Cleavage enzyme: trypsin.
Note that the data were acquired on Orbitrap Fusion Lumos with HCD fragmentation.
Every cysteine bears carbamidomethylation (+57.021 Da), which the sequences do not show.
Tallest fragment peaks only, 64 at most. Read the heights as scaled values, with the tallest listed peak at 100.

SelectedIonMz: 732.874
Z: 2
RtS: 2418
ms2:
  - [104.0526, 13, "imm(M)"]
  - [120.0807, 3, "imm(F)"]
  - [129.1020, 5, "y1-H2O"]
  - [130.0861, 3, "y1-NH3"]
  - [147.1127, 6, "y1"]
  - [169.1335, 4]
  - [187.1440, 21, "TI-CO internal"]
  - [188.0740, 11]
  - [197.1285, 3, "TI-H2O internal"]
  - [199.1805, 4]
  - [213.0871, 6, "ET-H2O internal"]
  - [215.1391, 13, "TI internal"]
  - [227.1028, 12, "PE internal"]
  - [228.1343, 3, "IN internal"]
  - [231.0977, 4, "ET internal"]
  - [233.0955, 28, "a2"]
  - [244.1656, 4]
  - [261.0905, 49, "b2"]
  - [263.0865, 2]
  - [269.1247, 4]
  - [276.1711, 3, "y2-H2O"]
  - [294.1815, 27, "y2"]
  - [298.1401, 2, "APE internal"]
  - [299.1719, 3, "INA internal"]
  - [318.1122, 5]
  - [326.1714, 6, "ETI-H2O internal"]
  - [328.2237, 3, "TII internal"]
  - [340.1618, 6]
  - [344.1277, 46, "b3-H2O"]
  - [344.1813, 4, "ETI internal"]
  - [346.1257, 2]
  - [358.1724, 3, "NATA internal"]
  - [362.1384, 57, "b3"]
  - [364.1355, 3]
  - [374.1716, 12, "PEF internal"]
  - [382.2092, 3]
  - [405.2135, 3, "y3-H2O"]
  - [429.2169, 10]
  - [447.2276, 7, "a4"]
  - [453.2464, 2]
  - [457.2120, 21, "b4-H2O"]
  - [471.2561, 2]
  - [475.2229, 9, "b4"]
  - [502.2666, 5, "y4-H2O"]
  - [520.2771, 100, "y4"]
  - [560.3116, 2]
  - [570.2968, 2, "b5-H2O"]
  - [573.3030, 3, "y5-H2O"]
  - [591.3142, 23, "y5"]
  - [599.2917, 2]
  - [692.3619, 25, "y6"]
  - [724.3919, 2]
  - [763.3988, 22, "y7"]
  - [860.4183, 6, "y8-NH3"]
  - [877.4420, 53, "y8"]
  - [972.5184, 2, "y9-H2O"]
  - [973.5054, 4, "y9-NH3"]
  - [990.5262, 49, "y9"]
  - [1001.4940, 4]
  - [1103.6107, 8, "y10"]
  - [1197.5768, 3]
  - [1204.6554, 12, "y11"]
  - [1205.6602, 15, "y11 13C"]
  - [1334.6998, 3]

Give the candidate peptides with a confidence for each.
METIINATAPEFK, probability 99%

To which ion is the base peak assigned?
Peak m/z 520.2771 -> y4: the last 4 residues (PEFK), charge 1+.